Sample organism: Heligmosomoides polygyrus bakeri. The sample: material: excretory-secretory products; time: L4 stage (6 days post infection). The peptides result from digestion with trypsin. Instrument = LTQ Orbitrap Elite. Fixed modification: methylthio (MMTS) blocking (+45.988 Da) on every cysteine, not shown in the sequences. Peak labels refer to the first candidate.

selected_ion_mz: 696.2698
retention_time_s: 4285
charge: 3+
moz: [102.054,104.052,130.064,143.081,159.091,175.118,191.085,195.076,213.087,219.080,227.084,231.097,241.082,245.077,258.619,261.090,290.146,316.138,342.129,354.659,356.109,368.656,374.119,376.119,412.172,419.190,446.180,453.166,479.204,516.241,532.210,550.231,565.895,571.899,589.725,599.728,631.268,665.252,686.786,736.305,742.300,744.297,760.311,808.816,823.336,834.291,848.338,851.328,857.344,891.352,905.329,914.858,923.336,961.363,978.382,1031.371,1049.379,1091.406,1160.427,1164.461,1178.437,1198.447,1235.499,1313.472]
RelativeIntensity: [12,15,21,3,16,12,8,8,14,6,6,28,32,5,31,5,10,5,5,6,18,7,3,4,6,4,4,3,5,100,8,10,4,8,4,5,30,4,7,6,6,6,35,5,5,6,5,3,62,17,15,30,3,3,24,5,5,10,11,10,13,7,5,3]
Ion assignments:
y1+ 175.118
y2+ 290.146
y3+ 419.190
y4+ 516.241
y5+ 631.268
y5++ 316.138
y6+ 760.311
y7+ 891.352
y7++ 446.180
y8+ 978.382
y9+ 1164.461
y10+ 1235.499
y11++ 686.786
y12++ 744.297
y13++ 808.816
y14++ 857.344
y14+++ 571.899
y15++ 914.858
b3+ 374.119
b8+ 923.336
y6-H2O+ 742.300
y8-NH3+ 961.363
y14-H2O++ 848.338
b2-H2O+ 241.082
b3-H2O+ 356.109
b4-H2O+ 453.166
b7-H2O+ 834.291
b8-H2O+ 905.329
b9-H2O+ 1091.406
b10-H2O+ 1178.437
b10-H2O++ 589.725
a1+ 102.054
a2+ 231.097
int SM-CO 191.085
int DP 213.087
int SM 219.080
int ED 245.077
int ME 261.090
int EDP 342.129
int MED 376.119
int PEDHAW 736.305
immonium M 104.052
immonium W 159.091
Peptide call: EEDPEDHAWSMEDPEDR - 99%
Theoretical neutral mass: 2085.7858 Da
Error: +0.9 ppm
Explained intensity: 79%
Backbone bonds with an ion: 15 of 16
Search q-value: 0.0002
From protein: Secreted protein (HPBE_LOCUS10653, A0A183FRZ2)
Position in protein: 25-41
Taxon: Heligmosomoides polygyrus
Order taken from the database: none